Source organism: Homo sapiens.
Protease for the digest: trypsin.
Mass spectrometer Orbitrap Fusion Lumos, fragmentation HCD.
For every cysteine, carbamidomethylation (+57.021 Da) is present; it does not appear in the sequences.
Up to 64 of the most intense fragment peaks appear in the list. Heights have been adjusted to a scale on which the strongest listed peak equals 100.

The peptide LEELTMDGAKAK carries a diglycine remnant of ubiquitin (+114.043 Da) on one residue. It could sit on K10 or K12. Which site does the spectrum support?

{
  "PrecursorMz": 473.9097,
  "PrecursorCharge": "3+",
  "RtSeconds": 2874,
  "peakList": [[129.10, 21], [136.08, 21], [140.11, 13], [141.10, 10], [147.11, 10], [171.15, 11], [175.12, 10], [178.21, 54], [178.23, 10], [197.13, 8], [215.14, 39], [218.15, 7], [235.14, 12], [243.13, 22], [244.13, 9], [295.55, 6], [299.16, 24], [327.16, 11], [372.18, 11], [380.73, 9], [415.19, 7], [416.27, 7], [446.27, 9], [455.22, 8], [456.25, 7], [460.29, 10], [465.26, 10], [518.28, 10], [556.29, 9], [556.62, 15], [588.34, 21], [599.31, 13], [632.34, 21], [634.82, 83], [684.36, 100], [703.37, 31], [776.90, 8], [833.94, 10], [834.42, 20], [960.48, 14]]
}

For y_1 at 147.11 and y_2 at 218.15, K10 gives a match and placement on K12 gives none. The site is K10: LEELTMDGAK[GG]AK.

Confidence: almost certain, 99%
Interpreted peaks: 129.10 -> y_1-H2O, 147.11 -> y_1, 215.14 -> a_2, 218.15 -> y_2, 243.13 -> b_2, 372.18 -> b_3, 460.29 -> y_3, 588.34 -> y_5, 703.37 -> y_6, 834.42 -> y_7